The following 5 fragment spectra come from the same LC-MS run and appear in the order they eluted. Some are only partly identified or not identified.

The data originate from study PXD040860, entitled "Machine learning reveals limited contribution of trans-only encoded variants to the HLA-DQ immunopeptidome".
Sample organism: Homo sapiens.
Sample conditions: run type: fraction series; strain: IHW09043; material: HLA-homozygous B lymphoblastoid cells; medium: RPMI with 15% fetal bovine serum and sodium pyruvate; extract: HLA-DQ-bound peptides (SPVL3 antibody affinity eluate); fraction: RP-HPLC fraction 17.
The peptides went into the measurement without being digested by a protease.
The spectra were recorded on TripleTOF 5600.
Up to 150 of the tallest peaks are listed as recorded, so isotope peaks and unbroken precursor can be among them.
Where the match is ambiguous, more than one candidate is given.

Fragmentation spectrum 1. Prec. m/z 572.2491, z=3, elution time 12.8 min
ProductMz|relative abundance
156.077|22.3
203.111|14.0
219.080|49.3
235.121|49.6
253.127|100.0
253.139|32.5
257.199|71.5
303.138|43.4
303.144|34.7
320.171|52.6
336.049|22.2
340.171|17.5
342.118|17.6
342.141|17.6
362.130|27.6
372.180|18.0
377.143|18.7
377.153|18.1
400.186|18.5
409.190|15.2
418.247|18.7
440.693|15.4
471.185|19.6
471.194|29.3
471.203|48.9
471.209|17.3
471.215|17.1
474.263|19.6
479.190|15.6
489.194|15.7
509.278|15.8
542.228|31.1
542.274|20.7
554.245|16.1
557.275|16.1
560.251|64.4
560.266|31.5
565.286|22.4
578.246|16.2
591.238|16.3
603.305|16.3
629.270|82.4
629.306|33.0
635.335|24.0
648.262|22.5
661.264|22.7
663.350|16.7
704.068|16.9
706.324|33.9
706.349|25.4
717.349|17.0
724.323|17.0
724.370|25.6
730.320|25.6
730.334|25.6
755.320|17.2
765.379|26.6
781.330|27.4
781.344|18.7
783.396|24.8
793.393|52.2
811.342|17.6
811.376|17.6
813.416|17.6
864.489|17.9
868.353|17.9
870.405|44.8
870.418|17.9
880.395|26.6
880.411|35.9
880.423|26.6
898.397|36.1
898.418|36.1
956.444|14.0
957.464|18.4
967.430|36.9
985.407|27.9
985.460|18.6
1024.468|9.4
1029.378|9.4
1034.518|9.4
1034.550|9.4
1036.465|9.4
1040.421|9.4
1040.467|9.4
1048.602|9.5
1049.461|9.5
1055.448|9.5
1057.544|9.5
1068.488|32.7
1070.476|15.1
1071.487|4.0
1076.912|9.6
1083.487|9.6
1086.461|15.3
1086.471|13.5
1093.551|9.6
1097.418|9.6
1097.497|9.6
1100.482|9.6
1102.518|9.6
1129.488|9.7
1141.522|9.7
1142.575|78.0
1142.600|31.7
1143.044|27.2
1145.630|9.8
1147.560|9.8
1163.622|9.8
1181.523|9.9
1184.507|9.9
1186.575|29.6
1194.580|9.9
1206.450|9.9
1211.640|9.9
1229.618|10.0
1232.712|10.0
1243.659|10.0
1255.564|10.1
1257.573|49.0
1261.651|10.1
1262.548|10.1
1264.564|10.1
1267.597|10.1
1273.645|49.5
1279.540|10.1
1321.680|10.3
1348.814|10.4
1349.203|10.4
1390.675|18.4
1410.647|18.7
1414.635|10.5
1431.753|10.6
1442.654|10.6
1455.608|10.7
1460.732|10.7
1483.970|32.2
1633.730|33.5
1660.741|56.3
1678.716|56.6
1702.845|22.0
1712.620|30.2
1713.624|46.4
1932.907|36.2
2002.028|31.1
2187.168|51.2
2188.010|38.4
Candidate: YRPGYSSSSTSAAM[+15.9949]PH
Posterior probability: 90%
Precursor error: -9.4 ppm; From protein: Palmitoyltransferase ZDHHC5 (ZDHHC5, Q9C0B5); Protein positions: 354-369
Interpreted peaks: y1 (156.077), y2 (253.127), y4 (471.203), y5 (542.228), y6 (629.270), y7 (730.320), y8²⁺ (409.190), b2 (320.171), b4 (474.263), b6 (724.323), b7 (811.376), b8 (898.397), b9 (985.460), b10 (1086.461), y2-H2O (235.121), b2-NH3 (303.144), b3-NH3 (400.186), b6-H2O (706.324), b7-H2O (793.393), b8-H2O (880.395), b8-H2O²⁺ (440.693), b9-H2O (967.430), b10-H2O (1068.488), b11-H2O²⁺ (578.246), a8 (870.405), internal-SAAM[+15.9949] (377.153)

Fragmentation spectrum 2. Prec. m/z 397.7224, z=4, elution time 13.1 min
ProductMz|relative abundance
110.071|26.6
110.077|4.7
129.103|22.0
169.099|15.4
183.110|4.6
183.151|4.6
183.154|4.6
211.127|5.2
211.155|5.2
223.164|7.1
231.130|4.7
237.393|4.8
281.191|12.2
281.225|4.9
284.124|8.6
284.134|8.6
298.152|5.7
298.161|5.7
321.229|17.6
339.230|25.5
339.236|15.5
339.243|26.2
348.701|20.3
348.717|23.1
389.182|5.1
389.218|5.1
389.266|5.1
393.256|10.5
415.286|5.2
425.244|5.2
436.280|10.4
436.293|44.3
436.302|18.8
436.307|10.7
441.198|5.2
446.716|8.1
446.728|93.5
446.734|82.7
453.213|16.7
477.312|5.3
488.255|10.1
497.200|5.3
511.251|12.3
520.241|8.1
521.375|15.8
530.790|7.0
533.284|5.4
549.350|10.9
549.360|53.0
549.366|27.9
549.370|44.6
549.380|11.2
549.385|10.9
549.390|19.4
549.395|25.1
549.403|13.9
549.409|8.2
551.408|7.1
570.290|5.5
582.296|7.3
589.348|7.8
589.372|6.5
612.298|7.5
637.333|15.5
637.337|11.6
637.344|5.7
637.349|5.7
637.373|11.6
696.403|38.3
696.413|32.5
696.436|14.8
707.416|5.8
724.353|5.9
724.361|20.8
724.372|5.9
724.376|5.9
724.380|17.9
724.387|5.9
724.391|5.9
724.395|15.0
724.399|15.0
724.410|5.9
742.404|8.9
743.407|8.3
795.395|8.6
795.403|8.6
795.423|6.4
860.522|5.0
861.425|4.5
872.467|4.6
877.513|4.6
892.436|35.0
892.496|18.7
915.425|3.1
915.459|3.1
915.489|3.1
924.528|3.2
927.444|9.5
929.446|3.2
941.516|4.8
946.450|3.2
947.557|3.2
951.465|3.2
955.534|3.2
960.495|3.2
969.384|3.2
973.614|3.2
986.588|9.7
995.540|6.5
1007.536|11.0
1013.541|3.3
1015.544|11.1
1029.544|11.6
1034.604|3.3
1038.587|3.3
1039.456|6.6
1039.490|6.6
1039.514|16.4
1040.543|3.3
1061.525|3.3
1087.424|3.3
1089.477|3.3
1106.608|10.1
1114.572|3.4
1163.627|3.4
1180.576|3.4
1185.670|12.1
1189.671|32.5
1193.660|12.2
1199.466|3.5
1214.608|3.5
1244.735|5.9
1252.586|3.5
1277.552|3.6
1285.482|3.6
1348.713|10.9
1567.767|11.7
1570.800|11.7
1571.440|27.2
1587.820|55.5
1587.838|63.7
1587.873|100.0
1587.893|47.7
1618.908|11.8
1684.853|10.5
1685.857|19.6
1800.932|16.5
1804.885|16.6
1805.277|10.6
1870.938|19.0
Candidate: KPIPIM[+15.9949]PASPQKGHA
Posterior probability: 99%
Precursor error: +0.1 ppm; From protein: Dynamin-1-like protein (DNM1L, O00429); Protein positions: 608-622
Interpreted peaks: y3 (284.134), y6 (637.344), y7 (724.372), y8 (795.403), y9 (892.436), y9²⁺ (446.734), y9³⁺ (298.161), y10 (1039.490), y10²⁺ (520.241), b3 (339.236), b4 (436.293), b5 (549.380), b6 (696.413), b6²⁺ (348.717), y8-H2O²⁺ (389.218), y10-CH4SO²⁺ (488.255), y10-H2O²⁺ (511.251), b3-H2O (321.229), a5 (521.375), precursor (1587.873), Imm-H (110.071)

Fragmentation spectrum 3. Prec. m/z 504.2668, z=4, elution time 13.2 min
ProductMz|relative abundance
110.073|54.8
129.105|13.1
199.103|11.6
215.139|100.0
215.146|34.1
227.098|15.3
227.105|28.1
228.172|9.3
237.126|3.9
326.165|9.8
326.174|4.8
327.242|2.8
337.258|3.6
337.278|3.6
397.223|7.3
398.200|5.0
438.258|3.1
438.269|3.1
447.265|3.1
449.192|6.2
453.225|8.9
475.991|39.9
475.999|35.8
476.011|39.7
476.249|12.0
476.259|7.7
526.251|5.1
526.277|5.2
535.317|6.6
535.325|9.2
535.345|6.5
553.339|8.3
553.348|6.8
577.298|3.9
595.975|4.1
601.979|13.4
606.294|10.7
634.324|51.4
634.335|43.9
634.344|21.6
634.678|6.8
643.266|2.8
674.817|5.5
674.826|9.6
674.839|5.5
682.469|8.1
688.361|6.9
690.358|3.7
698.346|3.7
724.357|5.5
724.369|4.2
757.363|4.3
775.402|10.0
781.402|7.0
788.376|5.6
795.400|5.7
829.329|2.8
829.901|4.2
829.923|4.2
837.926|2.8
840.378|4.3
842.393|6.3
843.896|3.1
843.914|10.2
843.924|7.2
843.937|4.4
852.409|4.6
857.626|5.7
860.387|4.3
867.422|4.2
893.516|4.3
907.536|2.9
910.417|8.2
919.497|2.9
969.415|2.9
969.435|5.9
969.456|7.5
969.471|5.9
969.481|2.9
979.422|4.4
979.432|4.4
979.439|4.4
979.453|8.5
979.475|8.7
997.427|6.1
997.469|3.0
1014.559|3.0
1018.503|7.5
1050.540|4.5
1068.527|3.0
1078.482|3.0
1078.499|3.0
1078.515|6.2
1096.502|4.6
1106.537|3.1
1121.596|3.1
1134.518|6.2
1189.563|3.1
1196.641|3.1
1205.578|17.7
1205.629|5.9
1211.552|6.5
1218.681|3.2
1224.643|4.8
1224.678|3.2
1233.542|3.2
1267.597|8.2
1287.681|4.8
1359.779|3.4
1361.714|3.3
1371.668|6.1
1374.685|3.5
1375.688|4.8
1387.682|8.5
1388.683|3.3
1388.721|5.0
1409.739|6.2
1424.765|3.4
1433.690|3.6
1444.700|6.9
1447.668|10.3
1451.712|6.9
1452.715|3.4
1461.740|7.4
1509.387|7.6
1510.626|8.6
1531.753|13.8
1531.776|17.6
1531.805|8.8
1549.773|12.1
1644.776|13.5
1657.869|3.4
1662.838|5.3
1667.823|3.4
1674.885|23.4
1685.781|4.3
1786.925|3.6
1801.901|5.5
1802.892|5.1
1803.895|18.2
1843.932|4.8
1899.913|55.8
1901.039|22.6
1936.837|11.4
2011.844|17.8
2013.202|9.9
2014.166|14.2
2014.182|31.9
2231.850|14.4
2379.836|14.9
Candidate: IPEVKVHSGRGAGAESSHPV
Posterior probability: 99%
Precursor error: -0.5 ppm; From protein: Cation-independent mannose-6-phosphate receptor (IGF2R, P11717); Protein positions: 2416-2435
Interpreted peaks: y2 (215.139), y5 (526.251), y13 (1211.552), y13²⁺ (606.294), y14²⁺ (674.817), y15 (1447.668), y15²⁺ (724.357), y16²⁺ (788.376), y17 (1674.885), y17²⁺ (837.926), y18 (1803.895), y18³⁺ (601.979), y19³⁺ (634.324), y19⁴⁺ (475.991), b14 (1359.779), b17 (1662.838), y12-H2O (1106.537), y17-NH3 (1657.869), y18-NH3 (1786.925), b17-H2O (1644.776), internal-PEV (326.165), internal-VKV (327.242), internal-PEVKV (553.339), Imm-H (110.073), y19⁴⁺ 13C (476.249)

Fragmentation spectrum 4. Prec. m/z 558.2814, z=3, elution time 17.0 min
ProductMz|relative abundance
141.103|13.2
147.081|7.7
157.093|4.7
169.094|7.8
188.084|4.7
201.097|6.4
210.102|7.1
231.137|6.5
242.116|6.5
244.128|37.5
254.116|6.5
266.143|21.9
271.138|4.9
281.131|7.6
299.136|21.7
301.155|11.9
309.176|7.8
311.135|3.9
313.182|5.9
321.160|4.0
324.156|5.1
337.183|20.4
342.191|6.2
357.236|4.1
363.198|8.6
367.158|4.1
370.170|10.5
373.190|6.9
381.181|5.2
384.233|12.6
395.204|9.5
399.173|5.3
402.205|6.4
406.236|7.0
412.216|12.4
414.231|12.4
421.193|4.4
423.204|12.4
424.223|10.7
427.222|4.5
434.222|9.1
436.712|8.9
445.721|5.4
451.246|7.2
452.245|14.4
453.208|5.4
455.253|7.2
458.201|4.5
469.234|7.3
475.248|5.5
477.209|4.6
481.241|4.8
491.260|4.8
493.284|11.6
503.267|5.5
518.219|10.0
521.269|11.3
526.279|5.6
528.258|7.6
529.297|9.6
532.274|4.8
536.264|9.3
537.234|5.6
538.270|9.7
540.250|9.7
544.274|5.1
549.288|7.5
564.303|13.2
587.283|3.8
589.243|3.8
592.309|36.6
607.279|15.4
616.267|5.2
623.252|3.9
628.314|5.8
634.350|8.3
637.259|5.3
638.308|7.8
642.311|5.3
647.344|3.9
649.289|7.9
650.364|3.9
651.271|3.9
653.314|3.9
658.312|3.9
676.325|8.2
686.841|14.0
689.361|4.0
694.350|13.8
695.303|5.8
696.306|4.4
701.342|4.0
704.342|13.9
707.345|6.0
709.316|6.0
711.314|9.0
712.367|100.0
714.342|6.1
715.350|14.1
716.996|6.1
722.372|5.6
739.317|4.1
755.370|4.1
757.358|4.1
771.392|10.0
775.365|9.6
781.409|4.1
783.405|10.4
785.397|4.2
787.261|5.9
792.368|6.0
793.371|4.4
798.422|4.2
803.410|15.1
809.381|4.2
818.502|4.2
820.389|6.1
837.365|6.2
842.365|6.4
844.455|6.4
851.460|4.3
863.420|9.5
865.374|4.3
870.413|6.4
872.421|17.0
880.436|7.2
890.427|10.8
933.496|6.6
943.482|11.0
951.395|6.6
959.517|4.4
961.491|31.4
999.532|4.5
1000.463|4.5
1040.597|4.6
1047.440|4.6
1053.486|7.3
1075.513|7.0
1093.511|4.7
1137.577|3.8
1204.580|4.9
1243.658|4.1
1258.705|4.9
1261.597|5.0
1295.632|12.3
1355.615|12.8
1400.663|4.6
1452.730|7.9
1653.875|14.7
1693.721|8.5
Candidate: APPAPSAPNSAPSNLGPQ
Posterior probability: 99%
Precursor error: +0.4 ppm; From protein: Transmembrane protein C16orf54 (C16orf54, Q6UWD8); Protein positions: 123-140
Interpreted peaks: y1 (147.081), y2 (244.128), y3 (301.155), y4 (414.231), y5 (528.258), y7 (712.367), y8 (783.405), y9 (870.413), b2 (169.094), b3 (266.143), b4 (337.183), b5 (434.222), b6 (521.269), b7 (592.309), b8 (689.361), b9 (803.410), b10 (890.427), b11 (961.491), y7-H2O (694.350), b6-H2O (503.267), b9-H2O (785.397), b10-H2O (872.421), b11-H2O (943.482), b15-NH3 (1355.615), a2 (141.103), a5 (406.236), a7 (564.303), internal-PNS (299.136), internal-PPAP (363.198), internal-SAPN (370.170), internal-PSNL (412.216), internal-PAPSA (424.223), internal-PSNLG (469.234)

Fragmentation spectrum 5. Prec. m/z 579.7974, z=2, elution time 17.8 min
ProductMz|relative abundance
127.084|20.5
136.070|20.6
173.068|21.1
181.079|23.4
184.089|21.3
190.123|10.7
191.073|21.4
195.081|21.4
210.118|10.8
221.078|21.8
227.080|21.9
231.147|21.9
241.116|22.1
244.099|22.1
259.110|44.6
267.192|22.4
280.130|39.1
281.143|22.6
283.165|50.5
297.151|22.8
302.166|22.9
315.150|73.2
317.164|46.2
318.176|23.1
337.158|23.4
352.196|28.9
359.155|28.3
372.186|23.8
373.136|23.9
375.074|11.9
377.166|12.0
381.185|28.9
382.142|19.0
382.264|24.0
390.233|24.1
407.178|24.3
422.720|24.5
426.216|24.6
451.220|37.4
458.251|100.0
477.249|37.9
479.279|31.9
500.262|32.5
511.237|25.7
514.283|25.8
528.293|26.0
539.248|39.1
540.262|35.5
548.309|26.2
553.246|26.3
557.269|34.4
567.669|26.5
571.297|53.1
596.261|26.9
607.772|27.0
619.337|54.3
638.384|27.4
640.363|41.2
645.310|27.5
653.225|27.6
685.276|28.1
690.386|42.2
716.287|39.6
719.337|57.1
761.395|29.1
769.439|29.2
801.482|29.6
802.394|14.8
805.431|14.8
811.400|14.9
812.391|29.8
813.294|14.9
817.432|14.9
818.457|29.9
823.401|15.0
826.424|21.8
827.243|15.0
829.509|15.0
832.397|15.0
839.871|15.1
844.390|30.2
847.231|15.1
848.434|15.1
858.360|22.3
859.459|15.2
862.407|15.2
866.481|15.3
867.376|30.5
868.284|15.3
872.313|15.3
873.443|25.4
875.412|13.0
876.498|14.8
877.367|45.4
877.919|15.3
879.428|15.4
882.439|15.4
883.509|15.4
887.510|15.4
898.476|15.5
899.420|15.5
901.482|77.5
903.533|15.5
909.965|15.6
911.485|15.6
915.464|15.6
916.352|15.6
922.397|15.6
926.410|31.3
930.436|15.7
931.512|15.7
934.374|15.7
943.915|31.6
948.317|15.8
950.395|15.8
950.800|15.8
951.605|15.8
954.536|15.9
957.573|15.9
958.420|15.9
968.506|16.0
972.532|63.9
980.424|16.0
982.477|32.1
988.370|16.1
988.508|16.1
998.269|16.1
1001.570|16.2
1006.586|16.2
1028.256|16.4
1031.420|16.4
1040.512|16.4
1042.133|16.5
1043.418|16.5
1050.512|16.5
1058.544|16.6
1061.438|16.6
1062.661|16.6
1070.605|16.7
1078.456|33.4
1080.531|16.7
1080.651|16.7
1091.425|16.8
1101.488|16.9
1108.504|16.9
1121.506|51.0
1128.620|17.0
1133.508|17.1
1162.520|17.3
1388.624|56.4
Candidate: AWGPGAAKSGVGT
Posterior probability: 50%
Lower-ranked matches: WGPGAAKSGVGTA (confidence 35%); another sequence or form (confidence 15%)
Interpreted peaks (top candidate): y6 (548.309), y7 (619.337), y8 (690.386), y10²⁺ (422.720), y11 (901.482), b3 (315.150), b6 (540.262), b9 (826.424), b5-H2O (451.220), precursor-NH3²⁺ (571.297)